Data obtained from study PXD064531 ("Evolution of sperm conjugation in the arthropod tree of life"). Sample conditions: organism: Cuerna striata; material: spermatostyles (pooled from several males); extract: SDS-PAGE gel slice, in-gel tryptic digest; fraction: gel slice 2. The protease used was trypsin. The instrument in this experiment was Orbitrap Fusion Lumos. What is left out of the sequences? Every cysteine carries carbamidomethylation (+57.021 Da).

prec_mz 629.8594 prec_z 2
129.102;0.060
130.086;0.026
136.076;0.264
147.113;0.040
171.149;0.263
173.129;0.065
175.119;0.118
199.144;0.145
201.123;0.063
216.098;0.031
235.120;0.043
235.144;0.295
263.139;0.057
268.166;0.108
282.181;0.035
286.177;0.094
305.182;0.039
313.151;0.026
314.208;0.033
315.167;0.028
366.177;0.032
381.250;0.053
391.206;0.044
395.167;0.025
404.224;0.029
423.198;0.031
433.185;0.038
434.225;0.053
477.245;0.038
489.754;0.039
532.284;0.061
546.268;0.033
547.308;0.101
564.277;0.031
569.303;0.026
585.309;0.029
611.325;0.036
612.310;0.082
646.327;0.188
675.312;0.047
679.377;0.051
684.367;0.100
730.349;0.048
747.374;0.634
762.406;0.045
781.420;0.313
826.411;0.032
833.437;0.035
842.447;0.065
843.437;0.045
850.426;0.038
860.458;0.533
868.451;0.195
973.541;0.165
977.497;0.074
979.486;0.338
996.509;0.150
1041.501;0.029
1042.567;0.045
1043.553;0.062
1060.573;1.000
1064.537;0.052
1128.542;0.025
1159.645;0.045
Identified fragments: {"175.12": "y1 +R", "404.22": "y3 +QT", "532.28": "y4 +Q", "646.33": "y5 +N", "747.37": "y6 +T", "860.46": "y7 +L", "973.54": "y8 +L", "1060.57": "y9 +S", "1159.65": "y10 +V", "199.14": "b2 +VV", "286.18": "b3 +S", "730.35": "y6-NH3", "842.45": "y7-H2O", "843.44": "y7-NH3", "1042.57": "y9-H2O", "1043.55": "y9-NH3", "268.17": "b3-H2O", "381.25": "b4-H2O", "171.15": "a2", "173.13": "SL-CO internal", "201.12": "SL internal", "216.10": "TN internal", "314.21": "SLL internal"}
Ranking: {"VVSLLTNQQTR": "99%"}
Formula: C53H95N17O18
Monoisotopic mass: 1257.7041 Da
Error: +0.1 ppm
Explained intensity: 56%
Neutral mass: 1257.704 Da
Residues the ladder does not order: Q9-T10
Likely co-fragmented peptide: MSGSAM(ox)YELVR, charge 2, m/z 630.29; its peaks: y5 679.38, y6 826.41, y9 1041.50, y10 1128.54